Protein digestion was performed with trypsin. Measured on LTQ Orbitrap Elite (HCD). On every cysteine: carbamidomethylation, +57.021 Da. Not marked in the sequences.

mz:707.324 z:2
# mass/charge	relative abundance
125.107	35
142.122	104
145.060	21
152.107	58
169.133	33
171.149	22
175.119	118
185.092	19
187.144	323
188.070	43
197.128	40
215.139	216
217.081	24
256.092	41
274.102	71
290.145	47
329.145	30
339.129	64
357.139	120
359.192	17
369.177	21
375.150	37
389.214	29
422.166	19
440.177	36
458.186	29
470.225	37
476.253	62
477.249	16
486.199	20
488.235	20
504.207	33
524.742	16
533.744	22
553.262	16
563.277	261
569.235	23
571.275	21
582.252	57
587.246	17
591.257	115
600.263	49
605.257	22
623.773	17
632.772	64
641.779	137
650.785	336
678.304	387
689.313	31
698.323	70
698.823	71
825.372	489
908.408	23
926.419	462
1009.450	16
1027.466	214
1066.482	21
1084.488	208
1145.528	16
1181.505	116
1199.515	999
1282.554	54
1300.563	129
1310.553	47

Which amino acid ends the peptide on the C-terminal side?
R (arginine).

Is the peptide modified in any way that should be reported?
Yes, the peptide bears deamidation on N3.

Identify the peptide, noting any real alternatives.
LTN[Deamidated]GTTFDSSVDR
Confidence in the match: 0.99

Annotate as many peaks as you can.
175.119 y1, 187.144 a2, 197.128 b2-H2O, 215.139 b2, 217.081 int(TN[Deamidated]), 256.092 int(TN[Deamidated]G-H2O), 274.102 int(TN[Deamidated]G), 290.145 y2, 369.177 b4-H2O, 375.150 int(TN[Deamidated]GT), 389.214 y3, 470.225 b5-H2O, 488.235 b5, 533.744 y10-H2O++, 563.277 y5, 571.275 b6-H2O, 591.257 y11-H2O++, 600.263 y11++, 641.779 y12-H2O++, 650.785 y12++, 678.304 y6, 698.323 prec-H2O++, 698.823 prec-H2O++ iso1, 825.372 y7, 908.408 y8-H2O, 926.419 y8, 1009.450 y9-H2O, 1027.466 y9, 1066.482 y10-H2O, 1084.488 y10, 1181.505 y11-H2O, 1199.515 y11, 1282.554 y12-H2O, 1300.563 y12